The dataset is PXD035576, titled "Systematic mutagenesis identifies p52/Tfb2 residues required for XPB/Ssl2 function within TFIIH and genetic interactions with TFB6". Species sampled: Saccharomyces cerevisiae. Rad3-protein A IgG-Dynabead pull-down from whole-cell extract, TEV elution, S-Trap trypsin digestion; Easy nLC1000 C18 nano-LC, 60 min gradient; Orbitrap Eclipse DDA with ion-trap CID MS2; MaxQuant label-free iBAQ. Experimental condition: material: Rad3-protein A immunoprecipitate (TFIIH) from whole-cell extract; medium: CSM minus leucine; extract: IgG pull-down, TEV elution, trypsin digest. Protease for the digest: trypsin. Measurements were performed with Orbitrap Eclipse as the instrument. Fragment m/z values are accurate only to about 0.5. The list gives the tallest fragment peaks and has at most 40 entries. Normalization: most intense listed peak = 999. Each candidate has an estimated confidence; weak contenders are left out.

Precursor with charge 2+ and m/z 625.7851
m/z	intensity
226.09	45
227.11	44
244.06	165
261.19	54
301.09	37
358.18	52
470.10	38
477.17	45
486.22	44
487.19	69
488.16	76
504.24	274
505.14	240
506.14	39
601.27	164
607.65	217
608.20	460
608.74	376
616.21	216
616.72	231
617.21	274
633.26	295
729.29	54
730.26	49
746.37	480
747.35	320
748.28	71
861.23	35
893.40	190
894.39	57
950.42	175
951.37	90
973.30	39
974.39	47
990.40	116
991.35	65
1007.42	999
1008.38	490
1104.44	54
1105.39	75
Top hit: DQGGFIENENK, confident
Molecular formula: C52H79N15O21
Calculated monoisotopic mass: 1249.5575 Da
Intensity explained: 65%
Protein's organism: Saccharomyces cerevisiae
Observed mass: 1249.556 Da
Residues whose order the peaks leave open: D1-Q2
Interpreted peaks: {"261.19": "y2", "504.24": "y4", "633.26": "y5", "746.37": "y6", "893.40": "y7", "950.42": "y8", "1007.42": "y9", "244.06": "b2", "301.09": "b3", "358.18": "b4", "861.23": "b8", "990.40": "b9", "1104.44": "b10", "486.22": "y4-H2O", "616.21": "y5-NH3", "226.09": "b2-H2O", "488.16": "b5-NH3", "601.27": "b6-NH3", "973.30": "b9-NH3", "477.17": "a5", "616.72": "parent-H2O 2+", "894.39": "y7 13C", "951.37": "y8 13C", "991.35": "b9 13C", "1008.38": "y9 13C"}